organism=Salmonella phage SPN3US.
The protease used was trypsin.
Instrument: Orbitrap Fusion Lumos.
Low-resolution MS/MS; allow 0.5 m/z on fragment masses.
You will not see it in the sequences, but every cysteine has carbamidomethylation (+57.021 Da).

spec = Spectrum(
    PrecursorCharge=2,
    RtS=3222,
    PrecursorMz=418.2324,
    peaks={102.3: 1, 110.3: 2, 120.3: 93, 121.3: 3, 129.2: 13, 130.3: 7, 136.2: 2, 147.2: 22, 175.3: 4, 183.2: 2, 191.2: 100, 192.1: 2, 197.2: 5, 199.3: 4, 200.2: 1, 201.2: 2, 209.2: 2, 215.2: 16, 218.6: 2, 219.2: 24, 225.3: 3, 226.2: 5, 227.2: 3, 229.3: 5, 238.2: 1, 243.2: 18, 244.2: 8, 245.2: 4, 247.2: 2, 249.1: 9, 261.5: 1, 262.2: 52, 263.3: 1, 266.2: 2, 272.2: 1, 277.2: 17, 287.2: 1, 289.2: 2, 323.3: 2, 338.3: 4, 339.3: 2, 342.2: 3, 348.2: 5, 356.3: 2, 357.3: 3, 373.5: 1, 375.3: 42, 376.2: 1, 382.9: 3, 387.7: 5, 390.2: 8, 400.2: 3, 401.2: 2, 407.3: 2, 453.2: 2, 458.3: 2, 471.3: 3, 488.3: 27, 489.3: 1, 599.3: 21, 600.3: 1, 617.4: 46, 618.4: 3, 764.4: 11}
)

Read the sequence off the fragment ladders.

The neutral mass calculated from the precursor m/z 418.2324 and charge 2+ is 834.450 Da.

With water plus a proton (19.018) as the starting point, the y ladder from the C-terminus reads:
y1 147.2: +128.2 = K/Q
y2 262.2: +115.0 = D
y3 375.3: +113.1 = L/I
y4 488.3: +113.0 = L/I
y5 617.4: +129.1 = E
y6 764.4: +147.0 = F
Subtract the last y ion from the whole peptide (MH+): 71.1 = A

b ladder as read from the N-terminus, with a proton (1.007) as the base:
b2 219.2: +218.2 = a gap that could be A + F, or A + M(+15.99), or M + S
b3 348.2: +129.0 = E

Spectrum assigned to AFEILDK (calc. 834.449 Da). These steps cannot tell L from I or K from Q.

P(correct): 99%
Labelled peaks: 191.2 [a(2)], 120.3 [immonium F], 262.2 [y(2)], 617.4 [y(5)], 375.3 [y(3)], 488.3 [y(4)], 219.2 [b(2)], 147.2 [y(1)], 599.3 [y(5)-H2O], 129.2 [y(1)-H2O], 764.4 [y(6)], 348.2 [b(3)], 357.3 [y(3)-H2O], 382.9 [y(6)++], 618.4 [y(5) 13C], 471.3 [y(4)-NH3], 201.2 [b(2)-H2O], 489.3 [y(4) 13C], 600.3 [y(5)-H2O 13C], 376.2 [y(3) 13C]